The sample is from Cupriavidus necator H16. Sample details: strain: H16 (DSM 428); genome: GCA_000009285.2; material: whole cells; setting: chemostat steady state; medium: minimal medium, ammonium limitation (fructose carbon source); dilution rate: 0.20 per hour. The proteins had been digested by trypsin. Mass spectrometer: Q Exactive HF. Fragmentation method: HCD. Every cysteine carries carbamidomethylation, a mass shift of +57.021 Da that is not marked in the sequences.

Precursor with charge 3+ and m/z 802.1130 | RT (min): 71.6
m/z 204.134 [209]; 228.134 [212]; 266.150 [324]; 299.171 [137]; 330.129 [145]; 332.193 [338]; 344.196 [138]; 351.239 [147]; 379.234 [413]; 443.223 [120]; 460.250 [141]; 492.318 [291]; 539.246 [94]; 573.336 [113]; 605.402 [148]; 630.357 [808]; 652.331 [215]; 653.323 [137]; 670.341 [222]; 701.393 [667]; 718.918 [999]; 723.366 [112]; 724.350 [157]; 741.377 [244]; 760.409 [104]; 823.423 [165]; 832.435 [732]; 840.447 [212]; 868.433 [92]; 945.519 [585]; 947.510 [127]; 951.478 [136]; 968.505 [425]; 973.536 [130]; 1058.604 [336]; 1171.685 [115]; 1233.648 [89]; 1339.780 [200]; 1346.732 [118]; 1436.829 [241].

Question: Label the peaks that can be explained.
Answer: y2 at 204.134; y4 at 332.193; y5 at 460.250; y6 at 573.336; y7 at 630.357; y8 at 701.393; y9 at 832.435; y10 at 945.519; y11 at 1058.604; y12 at 1171.685; y14 at 1339.780; y15 at 1436.829; y15++ at 718.918; b3 at 330.129; b6 at 670.341; b7 at 741.377; b8 at 840.447; b9 at 968.505; b12 at 1233.648; b13 at 1346.732; y5-NH3 at 443.223; b5-H2O at 539.246; b6-H2O at 652.331; b7-H2O at 723.366; b7-NH3 at 724.350; b8-NH3 at 823.423; b9-NH3 at 951.478; internal-LN at 228.134; internal-PPA at 266.150; internal-NLA at 299.171; internal-PPAI at 379.234; internal-PPAII at 492.318; internal-PPAIIL at 605.402

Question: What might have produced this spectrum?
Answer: EAELNLAVQPPAIILMAGLQGAGK [firm]

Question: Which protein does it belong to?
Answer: Signal recognition particle protein (ffh, Q0K6Q5), residues 98 to 121.

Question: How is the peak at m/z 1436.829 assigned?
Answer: It is y15 at m/z 1436.829: the last 15 residues (PPAIILMAGLQGAGK), charge 1+.

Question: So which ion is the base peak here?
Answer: Ion: y15++. m/z: 718.918. Corresponds to the last 15 residues (PPAIILMAGLQGAGK), charge 2+.